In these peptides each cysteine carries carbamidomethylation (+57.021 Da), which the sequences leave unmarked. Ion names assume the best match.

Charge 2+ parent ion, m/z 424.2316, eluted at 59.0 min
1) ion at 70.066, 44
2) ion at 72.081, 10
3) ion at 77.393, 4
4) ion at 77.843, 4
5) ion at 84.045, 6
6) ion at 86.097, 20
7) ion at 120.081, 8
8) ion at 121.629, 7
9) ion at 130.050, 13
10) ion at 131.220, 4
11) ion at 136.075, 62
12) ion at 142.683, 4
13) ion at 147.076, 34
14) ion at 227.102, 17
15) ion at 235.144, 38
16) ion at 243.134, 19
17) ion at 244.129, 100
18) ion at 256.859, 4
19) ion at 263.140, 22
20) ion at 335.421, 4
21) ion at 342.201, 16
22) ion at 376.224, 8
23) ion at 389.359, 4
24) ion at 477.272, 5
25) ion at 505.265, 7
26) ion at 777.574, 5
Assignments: {"imm. P": 70.066, "imm. V": 72.081, "imm. E-H2O": 84.045, "imm. L/I": 86.097, "y1-NH3": 130.050, "imm. Y": 136.075, "y1": 147.076, "y2-NH3": 227.102, "a2": 235.144, "int. LE": 243.134, "y2": 244.129, "b2": 263.140, "int. VLE": 342.201, "b3": 376.224, "a4": 477.272, "b4": 505.265}
Assignment: YVLEVPQ
Confidence: 99%
Modified residues: none
Monoisotopic mass: 846.4487 Da
Precursor mass error: -0.1 ppm
Explained intensity: 90%
Backbone bonds with an ion: 5 of 6
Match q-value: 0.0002
Protein: alcohol dehydrogenase (ASPBRDRAFT_58052, A0A1L9UAX2)
Position in protein: 344-350
Measured neutral mass: 846.449 Da
Residues whose order the peaks leave open: Y1-V2

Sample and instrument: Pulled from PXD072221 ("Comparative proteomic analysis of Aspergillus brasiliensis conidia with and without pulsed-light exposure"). Sample origin: Aspergillus brasiliensis CBS 101740. Proteins briefly migrated in SDS-PAGE, excised as a single band, cysteines alkylated, trypsin digested; label-free LC-MS/MS on a Q Exactive HF. Sample details: strain: CBS 101740; material: conidia; treatment: untreated control; dose: 0 J/cm2. Peptides were generated by digestion with trypsin. The instrument used was Q Exactive HF.